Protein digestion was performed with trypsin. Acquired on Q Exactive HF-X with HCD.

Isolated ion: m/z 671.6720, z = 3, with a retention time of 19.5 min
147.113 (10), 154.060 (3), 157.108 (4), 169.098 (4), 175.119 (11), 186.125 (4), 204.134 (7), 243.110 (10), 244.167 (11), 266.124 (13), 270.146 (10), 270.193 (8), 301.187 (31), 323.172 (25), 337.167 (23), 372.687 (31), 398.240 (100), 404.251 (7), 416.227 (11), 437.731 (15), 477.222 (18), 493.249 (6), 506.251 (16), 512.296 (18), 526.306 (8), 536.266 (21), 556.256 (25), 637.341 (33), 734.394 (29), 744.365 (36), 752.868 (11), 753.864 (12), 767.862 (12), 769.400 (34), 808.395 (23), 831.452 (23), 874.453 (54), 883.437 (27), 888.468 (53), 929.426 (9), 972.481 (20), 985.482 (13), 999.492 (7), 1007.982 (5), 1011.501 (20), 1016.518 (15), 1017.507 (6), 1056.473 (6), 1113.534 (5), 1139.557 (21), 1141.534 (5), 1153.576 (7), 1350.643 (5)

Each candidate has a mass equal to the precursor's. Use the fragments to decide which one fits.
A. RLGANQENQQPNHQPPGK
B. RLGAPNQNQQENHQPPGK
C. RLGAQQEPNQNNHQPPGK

A, i.e. RLGANQENQQPNHQPPGK. How many b and y ions match? 17 for A, 9 for B and 9 for C.

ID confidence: confident, 99%
Identified fragments: y1 = 147.113, y2-H2O = 186.125, y2 = 204.134, internal-NQ = 243.110, internal-HQ = 266.124, b2 = 270.193, y3 = 301.187, internal-QPP = 323.172, y4 = 398.240, y8++ = 437.731, internal-QPNH = 477.222, y9-NH3++ = 493.249, b9++ = 506.251, b5 = 512.296, y5 = 526.306, b13++ = 744.365, b7 = 769.400, b14++ = 808.395, y8 = 874.453, b8 = 883.437, y9-NH3 = 985.482, b9 = 1011.501, y10-NH3 = 1113.534, b10 = 1139.557, b12 = 1350.643